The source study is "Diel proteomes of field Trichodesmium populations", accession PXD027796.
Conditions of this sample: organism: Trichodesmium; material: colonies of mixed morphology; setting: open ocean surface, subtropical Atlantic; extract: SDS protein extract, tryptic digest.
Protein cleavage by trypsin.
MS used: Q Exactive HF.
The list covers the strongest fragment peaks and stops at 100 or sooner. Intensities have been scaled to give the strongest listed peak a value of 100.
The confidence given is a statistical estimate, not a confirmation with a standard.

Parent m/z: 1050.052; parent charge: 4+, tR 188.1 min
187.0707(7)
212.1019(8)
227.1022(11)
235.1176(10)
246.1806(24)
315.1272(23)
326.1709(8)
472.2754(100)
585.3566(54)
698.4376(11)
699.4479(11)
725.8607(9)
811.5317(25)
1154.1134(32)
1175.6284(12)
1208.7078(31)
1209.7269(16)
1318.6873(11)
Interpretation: GEQVPHPFIGIQM[+15.9949]ITLNPEIAKENNSDPNSVLILPEVK
Reliability: 90%
Modified residues: oxidation on M13
Molecular formula: C187H302N48O59S
Explained intensity: 83%
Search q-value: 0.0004
Peaks accounted for:
187.0707: b2
212.1019: internal NP
227.1022: internal PE
235.1176: internal PH
246.1806: y2
315.1272: b3
326.1709: internal PEV
472.2754: y4
585.3566: y5
698.4376: y6
725.8607: b13^2
811.5317: y7
1175.6284: b11
1208.7078: y11